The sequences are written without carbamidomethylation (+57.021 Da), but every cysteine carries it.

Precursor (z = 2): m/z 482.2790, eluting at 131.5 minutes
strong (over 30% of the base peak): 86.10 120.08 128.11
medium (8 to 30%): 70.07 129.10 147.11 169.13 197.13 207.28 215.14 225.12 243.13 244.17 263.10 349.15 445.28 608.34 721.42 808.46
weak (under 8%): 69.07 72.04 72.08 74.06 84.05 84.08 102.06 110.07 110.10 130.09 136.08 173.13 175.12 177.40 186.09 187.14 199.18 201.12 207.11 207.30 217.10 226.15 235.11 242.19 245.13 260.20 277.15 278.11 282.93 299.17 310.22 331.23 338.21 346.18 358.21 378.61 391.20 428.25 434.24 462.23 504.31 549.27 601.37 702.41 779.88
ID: [+42.0106]-LSIYNALK
Match confidence: 0.99
Modified residues: acetylation on the N-terminus
Molecular formula: C45H74N10O13
Monoisotopic mass: 962.5437 Da
Error: -0.2 ppm
Backbone bonds with an ion: 7 of 7
From protein: Plectin (PLEC, Q15149)
Fragment matches:
- immonium K-NH3, 84.08
- immonium L/I, 86.10
- a1, 128.11
- y1-H2O, 129.10
- y1-NH3, 130.09
- immonium Y, 136.08
- y1, 147.11
- internal-SI-CO, 173.13
- internal-NA, 186.09
- internal-SI, 201.12
- a2, 215.14
- b2-H2O, 225.12
- y2-H2O, 242.19
- b2, 243.13
- y2, 260.20
- internal-IY, 277.15
- internal-YN, 278.11
- internal-NAL, 299.17
- y3, 331.23
- b3-H2O, 338.21
- internal-YNA, 349.15
- internal-IYN, 391.20
- y4-NH3, 428.25
- y4, 445.28
- internal-IYNA, 462.23
- y5, 608.34
- y6, 721.42
- y7, 808.46

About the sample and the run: The sample was sourced from Homo sapiens. The protease used was trypsin. Spectra were acquired by HCD fragmentation.